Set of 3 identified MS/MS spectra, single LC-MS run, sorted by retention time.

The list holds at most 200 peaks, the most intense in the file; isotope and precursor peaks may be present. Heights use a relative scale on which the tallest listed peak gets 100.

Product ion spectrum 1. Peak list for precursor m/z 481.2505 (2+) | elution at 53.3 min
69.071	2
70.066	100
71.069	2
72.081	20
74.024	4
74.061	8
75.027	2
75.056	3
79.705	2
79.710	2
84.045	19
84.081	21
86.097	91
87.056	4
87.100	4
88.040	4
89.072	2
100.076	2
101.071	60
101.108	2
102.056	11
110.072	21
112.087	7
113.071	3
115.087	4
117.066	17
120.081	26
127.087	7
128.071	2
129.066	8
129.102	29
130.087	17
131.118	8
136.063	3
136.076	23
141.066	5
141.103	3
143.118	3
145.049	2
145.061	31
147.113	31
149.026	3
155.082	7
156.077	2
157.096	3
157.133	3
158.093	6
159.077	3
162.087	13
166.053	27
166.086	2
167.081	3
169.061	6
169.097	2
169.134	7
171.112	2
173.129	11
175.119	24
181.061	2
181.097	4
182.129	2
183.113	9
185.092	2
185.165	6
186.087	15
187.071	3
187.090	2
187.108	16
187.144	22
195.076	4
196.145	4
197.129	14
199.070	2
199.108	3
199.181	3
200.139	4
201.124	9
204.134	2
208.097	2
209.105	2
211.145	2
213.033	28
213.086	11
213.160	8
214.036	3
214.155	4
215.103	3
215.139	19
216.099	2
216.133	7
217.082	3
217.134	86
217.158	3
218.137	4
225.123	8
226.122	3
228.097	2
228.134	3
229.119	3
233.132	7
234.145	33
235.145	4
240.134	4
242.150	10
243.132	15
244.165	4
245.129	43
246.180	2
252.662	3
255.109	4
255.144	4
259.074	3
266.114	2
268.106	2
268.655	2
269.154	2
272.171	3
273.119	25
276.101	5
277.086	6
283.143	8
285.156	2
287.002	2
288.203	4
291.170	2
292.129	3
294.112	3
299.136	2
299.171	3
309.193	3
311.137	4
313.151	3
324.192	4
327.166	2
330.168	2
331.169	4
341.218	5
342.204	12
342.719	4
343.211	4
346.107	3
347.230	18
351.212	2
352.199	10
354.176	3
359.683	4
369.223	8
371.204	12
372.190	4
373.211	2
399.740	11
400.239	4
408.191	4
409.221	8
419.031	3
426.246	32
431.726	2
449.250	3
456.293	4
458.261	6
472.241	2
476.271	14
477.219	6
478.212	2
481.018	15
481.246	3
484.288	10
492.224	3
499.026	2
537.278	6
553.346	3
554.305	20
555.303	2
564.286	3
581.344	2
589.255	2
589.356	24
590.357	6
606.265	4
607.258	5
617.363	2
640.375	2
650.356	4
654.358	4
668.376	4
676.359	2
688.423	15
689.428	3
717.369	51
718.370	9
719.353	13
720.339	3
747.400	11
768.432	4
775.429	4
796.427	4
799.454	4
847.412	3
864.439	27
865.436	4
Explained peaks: y1 (175.119), y2 (272.171), y3 (369.223), y4 (426.246), y5 (554.305), y6 (717.369), y7 (864.439), b2 (245.129), b3 (408.191), y1-NH3 (158.093), y2-NH3 (255.144), y3-H2O (351.212), y3-NH3 (352.199), y4-NH3 (409.221), y5-NH3 (537.278), y7-NH3 (847.412), a2 (217.134), prec-H2O++ (472.241), prec++ (481.246), imm(P) (70.066), imm(Q-NH3) (84.045), imm(Q) (101.071), imm(R-NH3) (112.087), imm(F) (120.081), imm(Y) (136.076), imm(P) isotope (71.069), a2 isotope (218.137), y6 isotope (718.370), y7 isotope (865.436)
Peptide: PFYQGPPR
Confidence: very high, 99%
PTMs: none
Formula: C46H64N12O11
Calculated monoisotopic mass: 960.4818 Da
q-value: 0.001
Protein match: Polyadenylate-binding protein (pab-2, Q19579)
Protein positions: 564-571
Protein's organism: Caenorhabditis elegans
Order not fixed by the main ion series: none

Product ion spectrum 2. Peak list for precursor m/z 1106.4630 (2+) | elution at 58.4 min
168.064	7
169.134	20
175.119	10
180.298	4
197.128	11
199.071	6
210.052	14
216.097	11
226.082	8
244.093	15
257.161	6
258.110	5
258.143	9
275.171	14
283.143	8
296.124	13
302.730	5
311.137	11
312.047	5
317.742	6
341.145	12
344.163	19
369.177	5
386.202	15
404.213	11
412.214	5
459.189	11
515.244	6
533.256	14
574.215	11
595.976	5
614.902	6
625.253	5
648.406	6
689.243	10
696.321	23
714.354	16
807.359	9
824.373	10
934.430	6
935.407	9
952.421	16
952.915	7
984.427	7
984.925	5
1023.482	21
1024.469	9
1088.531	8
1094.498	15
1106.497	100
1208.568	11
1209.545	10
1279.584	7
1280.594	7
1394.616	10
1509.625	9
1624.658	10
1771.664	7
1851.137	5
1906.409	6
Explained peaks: y2 (275.171), y3 (404.213), y4 (533.256), y5 (696.321), y6 (824.373), y7 (952.421), y8 (1023.482), y9 (1094.498), y10 (1208.568), y11 (1279.584), y12 (1394.616), y13 (1509.625), y14 (1624.658), y17++ (984.427), b2 (244.093), b3 (341.145), y2-H2O (257.161), y2-NH3 (258.143), y3-H2O (386.202), y4-H2O (515.244), y6-NH3 (807.359), y7-H2O (934.430), y7-NH3 (935.407), b2-H2O (226.082), a2 (216.097), internal-PV-CO (169.134), internal-PV (197.128), internal-EQ (258.110), internal-PVM(+15.99) (344.163), internal-PVM(+15.99)D (459.189), internal-PVM(+15.99)DD (574.215), internal-PVM(+15.99)DDD (689.243), y17++ isotope (984.925), y11 isotope (1280.594)
Peptide: NEPVM(+15.99)DDDANAAQQYEEQK with an M+1 precursor
Confidence: high, 95%
PTMs: oxidation on M5
Formula: C89H135N25O39S
Calculated monoisotopic mass: 2209.9070 Da
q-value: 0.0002
Protein match: Eukaryotic translation initiation factor 3 subunit H (eif-3.H, O01974)
Protein positions: 71-89
Protein's organism: Caenorhabditis elegans
Order not fixed by the main ion series: N1-E2, V4-M5, Q18-K19

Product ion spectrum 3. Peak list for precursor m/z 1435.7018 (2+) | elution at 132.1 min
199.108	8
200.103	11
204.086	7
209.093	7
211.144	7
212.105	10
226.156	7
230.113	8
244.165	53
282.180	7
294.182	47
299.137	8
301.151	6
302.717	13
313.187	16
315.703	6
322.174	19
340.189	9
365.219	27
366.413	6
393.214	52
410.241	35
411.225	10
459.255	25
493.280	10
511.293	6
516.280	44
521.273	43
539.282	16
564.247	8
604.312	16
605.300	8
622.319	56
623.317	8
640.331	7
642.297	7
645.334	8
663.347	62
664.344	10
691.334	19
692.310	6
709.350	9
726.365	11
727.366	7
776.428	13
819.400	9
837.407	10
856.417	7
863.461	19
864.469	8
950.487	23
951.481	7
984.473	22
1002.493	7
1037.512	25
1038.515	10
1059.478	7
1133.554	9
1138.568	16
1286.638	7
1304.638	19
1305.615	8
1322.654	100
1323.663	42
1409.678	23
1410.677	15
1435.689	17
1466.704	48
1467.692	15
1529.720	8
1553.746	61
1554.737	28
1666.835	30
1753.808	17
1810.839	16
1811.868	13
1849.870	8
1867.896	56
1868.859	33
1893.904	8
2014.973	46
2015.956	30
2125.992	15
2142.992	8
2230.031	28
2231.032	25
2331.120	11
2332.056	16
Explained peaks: y2 (244.165), y5 (459.255), y6 (516.280), y7 (663.347), y8 (776.428), y9 (863.461), y10 (950.487), y11 (1037.512), y12 (1138.568), y14 (1322.654), y15 (1409.678), y16 (1466.704), y17 (1553.746), y18 (1666.835), y21 (1867.896), y22 (2014.973), y23 (2142.992), y24 (2230.031), y25 (2331.120), b3 (340.189), b4 (411.225), b5 (539.282), b6 (640.331), b9 (1002.493), y2-H2O (226.156), y7-H2O (645.334), y14-H2O (1304.638), y14-NH3 (1305.615), y21-H2O (1849.870), y23-NH3 (2125.992), b2-H2O (209.093), b3-H2O (322.174), b4-H2O (393.214), b5-H2O (521.273), b6-H2O (622.319), b7-H2O (709.350), b8-H2O (837.407), b9-H2O (984.473), b16-H2O (1529.720), a2 (199.108), internal-AQ (200.103), internal-PL (211.144), internal-QT-H2O (212.105), internal-QT (230.113), internal-PLA (282.180), internal-AQT (301.151), internal-LAQ (313.187), internal-PLAQ (410.241), b6-H2O isotope (623.317), y7 isotope (664.344), y9 isotope (864.469), y11 isotope (1038.515), y14 isotope (1323.663), y15 isotope (1410.677), y17 isotope (1554.737), y24 isotope (2231.032)
Peptide: EPLAQTSQFGGSLSGSPSTSSSIFGGGTPK with an M+1 precursor
Confidence: very high, 99%
PTMs: none
Formula: C123H193N33O46
Calculated monoisotopic mass: 2868.3777 Da
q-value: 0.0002
Protein match: Nuclear Pore complex Protein (npp-9, Q86G90)
Protein positions: 524-553
Protein's organism: Caenorhabditis elegans
Order not fixed by the main ion series: E1-L3, G10-S12, P17-S18, G26-T28, P29-K30

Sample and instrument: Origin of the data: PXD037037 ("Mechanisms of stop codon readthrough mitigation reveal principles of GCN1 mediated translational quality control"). Species listed for the study: Caenorhabditis elegans and Homo sapiens. The proteins had been digested by trypsin. Spectra from Q Exactive HF, fragmentation method HCD.